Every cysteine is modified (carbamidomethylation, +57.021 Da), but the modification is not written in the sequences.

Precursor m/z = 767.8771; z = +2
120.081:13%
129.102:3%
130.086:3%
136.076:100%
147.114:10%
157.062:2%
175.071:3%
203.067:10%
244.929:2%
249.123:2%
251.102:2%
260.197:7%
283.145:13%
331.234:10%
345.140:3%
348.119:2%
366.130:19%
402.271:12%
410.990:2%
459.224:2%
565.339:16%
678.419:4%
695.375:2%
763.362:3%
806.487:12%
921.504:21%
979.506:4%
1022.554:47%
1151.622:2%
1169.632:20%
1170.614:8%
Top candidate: SDYFTDQLYAALK - secure
Mods: none
Calculated monoisotopic mass: 1533.7351 Da
Cleavages seen: 11 of 12
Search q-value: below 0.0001
Protein match: Lytic murein transglycosylase, hypothetical (BruAb1_1807, Q57B61)
Position in protein: 160-172
Protein's organism: Brucella abortus
Neutral mass: 1533.740 Da
Stretches of unproven order: S1-D2
What each peak is:
120.081,imm(F)
129.102,y1-H2O
130.086,y1-NH3
136.076,imm(Y)
147.114,y1
175.071,a2
203.067,b2
249.123,int. FT
260.197,y2
331.234,y3
345.140,int. TDQ
348.119,b3-H2O
366.130,b3
402.271,y4
565.339,y5
678.419,y6
806.487,y7
921.504,y8
1022.554,y9
1151.622,y10-H2O
1169.632,y10

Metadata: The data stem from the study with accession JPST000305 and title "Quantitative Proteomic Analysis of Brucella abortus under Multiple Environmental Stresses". The origin of the sample is Brucella abortus. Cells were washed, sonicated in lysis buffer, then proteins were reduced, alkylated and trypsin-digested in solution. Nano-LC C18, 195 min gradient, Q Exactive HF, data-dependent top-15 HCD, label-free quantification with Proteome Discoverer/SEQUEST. Sample conditions: strain: 104-M; material: cells. Cleavage enzyme: trypsin.